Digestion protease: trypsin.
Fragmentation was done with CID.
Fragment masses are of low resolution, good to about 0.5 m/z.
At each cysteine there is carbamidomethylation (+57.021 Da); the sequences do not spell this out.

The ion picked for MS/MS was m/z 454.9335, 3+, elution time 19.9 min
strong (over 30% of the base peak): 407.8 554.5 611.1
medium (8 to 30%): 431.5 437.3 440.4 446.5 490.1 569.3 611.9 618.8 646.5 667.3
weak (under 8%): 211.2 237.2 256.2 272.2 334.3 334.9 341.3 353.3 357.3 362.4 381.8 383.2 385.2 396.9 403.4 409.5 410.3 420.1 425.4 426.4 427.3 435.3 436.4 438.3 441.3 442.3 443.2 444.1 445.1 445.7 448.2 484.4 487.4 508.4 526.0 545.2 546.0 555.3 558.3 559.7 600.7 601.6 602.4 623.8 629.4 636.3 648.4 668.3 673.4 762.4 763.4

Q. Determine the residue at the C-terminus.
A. R = arginine.

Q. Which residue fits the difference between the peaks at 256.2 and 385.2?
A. Subtraction gives 129.0, which matches the residue mass of glutamate (E) (129.0).

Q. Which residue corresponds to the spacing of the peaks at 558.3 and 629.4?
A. Measured gap 71.1 versus residue mass 71.0: a match to alanine (A).

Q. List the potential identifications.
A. AALEVHLAASKPR
Probability: 0.99

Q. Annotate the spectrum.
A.
272.2 → y2+
487.4 → y4+
558.3 → y5+
629.4 → y6+
440.4 → y8++
490.1 → y9++
554.5 → y10++
611.1 → y11++
407.8 → y11+++
646.5 → y12++
256.2 → b3+
385.2 → b4+
484.4 → b5+
431.5 → y12+++ or y8-H2O++

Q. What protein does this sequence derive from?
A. Peptidase S59 domain-containing protein (CHLRE_02g086887v5, A0A2K3E0Z7), residues 1514 to 1526.

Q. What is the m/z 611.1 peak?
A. Identity of m/z 611.1: y11++ - the last 11 residues (LEVHLAASKPR), charge 2+.

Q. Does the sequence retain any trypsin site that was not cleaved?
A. The peptide contains none.

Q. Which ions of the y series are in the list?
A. y2, y4, y5, y6, y8, y9, y10, y11 and y12.